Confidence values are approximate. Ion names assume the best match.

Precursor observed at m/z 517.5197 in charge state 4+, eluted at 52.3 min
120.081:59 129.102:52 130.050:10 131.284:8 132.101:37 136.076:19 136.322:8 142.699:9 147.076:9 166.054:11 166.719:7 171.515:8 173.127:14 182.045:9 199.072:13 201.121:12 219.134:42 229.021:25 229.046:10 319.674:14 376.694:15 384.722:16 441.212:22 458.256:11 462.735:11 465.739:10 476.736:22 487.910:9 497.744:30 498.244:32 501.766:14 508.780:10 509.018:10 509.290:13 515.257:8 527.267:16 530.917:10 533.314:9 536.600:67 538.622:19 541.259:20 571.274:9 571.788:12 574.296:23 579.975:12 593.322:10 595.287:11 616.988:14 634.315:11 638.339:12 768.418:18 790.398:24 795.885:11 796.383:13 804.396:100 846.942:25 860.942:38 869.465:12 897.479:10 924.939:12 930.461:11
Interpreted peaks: 804.396 -> b14++, 536.600 -> b14+++, 219.134 -> y2, 860.942 -> b15++, 132.101 -> y1, 574.296 -> b15+++, 476.736 -> b8++, 441.212 -> b7++, 541.259 -> b9++, 376.694 -> b6++, 616.988 -> b16+++, 319.674 -> b5++, 509.290 -> b4, 796.383 -> b14-NH3++ 13C, 638.339 -> b5, 201.121 -> y2-H2O, 795.885 -> b14-NH3++
Peptide call: KRSHENEAEALRGEIQSL - almost certain
Theoretical neutral mass: 2066.0505 Da
Precursor error: -0.4 ppm
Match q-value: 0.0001
Protein's organism: Homo sapiens
Neutral mass: 2066.050 Da

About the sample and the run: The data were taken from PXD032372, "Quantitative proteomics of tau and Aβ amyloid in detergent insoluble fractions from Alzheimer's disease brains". Sample source (organism): Homo sapiens. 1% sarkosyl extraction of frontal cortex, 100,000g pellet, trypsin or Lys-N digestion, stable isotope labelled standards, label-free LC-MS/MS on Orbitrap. The sample: material: frontal cortex; clinical group: Alzheimer's disease. The enzyme used for digestion was Lys-N. Acquisition: HCD on Orbitrap Eclipse.